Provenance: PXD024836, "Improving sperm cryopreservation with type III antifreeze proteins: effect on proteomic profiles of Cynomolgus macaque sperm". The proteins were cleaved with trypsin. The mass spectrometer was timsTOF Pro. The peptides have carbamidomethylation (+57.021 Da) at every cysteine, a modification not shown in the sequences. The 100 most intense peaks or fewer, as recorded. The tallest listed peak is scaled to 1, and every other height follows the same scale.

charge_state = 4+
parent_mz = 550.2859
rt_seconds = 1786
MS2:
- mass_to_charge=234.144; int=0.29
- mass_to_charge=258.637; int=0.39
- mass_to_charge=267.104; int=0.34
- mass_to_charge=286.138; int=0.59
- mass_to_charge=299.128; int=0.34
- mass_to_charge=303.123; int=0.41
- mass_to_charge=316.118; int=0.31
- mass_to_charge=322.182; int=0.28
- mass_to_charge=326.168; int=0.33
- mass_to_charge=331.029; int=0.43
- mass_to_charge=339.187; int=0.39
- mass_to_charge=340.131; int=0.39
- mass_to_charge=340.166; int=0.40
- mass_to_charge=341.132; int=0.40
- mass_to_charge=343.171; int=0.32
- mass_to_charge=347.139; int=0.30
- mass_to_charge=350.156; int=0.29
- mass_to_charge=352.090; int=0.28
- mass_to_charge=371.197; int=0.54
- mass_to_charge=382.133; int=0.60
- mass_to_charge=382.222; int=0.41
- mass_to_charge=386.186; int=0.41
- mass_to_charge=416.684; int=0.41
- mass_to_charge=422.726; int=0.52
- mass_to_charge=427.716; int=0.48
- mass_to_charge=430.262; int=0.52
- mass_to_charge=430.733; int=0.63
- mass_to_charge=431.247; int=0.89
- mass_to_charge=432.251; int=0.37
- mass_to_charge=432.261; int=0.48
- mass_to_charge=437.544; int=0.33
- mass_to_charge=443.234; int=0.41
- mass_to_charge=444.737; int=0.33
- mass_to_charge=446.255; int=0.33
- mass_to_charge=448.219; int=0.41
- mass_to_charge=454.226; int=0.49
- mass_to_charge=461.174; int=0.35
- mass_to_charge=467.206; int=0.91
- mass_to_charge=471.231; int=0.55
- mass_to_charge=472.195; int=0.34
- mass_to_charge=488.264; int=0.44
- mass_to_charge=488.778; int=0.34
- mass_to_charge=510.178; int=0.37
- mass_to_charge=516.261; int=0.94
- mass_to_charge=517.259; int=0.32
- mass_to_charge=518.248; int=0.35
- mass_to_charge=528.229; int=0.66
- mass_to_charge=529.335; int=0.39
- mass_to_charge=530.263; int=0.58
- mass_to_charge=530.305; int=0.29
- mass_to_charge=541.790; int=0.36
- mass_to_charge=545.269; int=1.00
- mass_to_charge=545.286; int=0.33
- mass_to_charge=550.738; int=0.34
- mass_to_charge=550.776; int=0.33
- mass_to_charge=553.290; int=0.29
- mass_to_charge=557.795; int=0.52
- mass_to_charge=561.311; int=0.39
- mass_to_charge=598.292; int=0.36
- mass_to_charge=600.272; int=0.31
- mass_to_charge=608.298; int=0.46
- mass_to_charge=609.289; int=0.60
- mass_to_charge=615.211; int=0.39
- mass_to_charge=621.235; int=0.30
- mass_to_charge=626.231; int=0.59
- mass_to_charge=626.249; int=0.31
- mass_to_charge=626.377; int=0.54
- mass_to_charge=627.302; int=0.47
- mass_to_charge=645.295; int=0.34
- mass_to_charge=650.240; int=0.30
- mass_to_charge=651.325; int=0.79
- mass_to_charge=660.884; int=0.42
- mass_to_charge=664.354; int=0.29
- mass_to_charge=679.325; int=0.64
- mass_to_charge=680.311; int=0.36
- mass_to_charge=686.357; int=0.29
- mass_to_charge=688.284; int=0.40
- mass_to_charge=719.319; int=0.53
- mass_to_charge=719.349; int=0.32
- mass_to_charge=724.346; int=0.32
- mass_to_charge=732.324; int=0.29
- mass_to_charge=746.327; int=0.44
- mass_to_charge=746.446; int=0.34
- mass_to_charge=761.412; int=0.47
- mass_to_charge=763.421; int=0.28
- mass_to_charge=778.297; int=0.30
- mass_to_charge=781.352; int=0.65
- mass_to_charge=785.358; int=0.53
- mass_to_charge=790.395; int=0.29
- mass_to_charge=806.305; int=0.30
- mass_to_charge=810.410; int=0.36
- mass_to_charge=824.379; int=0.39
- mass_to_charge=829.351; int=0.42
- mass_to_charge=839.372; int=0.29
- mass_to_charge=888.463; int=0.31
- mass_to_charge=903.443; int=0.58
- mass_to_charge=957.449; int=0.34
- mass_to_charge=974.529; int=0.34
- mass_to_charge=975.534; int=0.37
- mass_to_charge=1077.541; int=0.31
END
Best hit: ALHHGYIN[Deamidated]GLFPNHPVPVSK
Match probability: 0.80
Competing matches: ALHHGYINGLFPN[Deamidated]HPVPVSK, 0.10
Precursor neutral mass: 2197.114 Da
Assignments for the first candidate: y2 at 234.144; b5++ at 258.637; int(IN[Deamidated]G) at 286.138; b3 at 322.182; b6++ at 340.166; y7++ at 382.222; y4 at 430.262; y8-NH3++ at 430.733; y12+++ at 431.247; b8++ at 454.226; int(HGYI) at 471.231; b5 at 516.261; y5 at 529.335; b10-H2O++ at 530.263; y10++ at 561.311; y6 at 626.377; b6 at 679.325; y9 at 974.529; y9 13C at 975.534; b10 at 1077.541